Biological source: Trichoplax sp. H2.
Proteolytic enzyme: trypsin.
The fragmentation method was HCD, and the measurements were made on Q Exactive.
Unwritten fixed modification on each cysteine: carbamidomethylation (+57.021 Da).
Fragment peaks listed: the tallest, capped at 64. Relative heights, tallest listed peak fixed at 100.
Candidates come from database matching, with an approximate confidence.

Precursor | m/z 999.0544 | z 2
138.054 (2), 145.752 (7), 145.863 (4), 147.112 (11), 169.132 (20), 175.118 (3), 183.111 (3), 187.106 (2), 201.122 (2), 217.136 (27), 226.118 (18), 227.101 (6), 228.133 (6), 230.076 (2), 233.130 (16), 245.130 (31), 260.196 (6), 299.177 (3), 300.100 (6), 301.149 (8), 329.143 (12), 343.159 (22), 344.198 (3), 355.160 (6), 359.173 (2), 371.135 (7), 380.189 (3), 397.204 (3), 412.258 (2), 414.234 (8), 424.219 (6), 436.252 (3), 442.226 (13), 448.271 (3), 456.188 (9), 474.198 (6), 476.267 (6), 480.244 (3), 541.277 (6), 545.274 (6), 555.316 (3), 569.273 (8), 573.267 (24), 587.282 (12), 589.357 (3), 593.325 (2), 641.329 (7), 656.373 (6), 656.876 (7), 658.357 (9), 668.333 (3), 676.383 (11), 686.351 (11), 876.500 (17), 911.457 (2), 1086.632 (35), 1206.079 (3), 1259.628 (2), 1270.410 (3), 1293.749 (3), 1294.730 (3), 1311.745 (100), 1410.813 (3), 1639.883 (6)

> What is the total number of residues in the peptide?
A total of 19 residues.

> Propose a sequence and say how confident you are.
LMIGGDVPQPISLSLSELK
Confidence: 0.99

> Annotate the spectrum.
| m/z | ion |
|---|---|
| 147.112 | y1 |
| 183.111 | internal IS-H2O |
| 201.122 | internal IS |
| 217.136 | a2 |
| 226.118 | internal PQ |
| 228.133 | internal IGG |
| 230.076 | internal GGD |
| 245.130 | b2 |
| 260.196 | y2 |
| 329.143 | internal GGDV |
| 343.159 | internal IGGD |
| 359.173 | internal MIGG |
| 436.252 | internal PQPI |
| 476.267 | y4 |
| 569.273 | b6-H2O |
| 587.282 | b6 |
| 589.357 | y5 |
| 656.373 | y12²⁺ |
| 656.876 | y12²⁺ 13C |
| 658.357 | a7 |
| 668.333 | b7-H2O |
| 676.383 | y6 |
| 686.351 | b7 |
| 876.500 | y8 |
| 911.457 | b9 |
| 1086.632 | y10 |
| 1294.730 | y12-NH3 |
| 1311.745 | y12 |
| 1410.813 | y13 |
| 1639.883 | y16 |

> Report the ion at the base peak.
m/z 1311.745 is identified as y12, representing the last 12 residues (PQPISLSLSELK), charge 1+.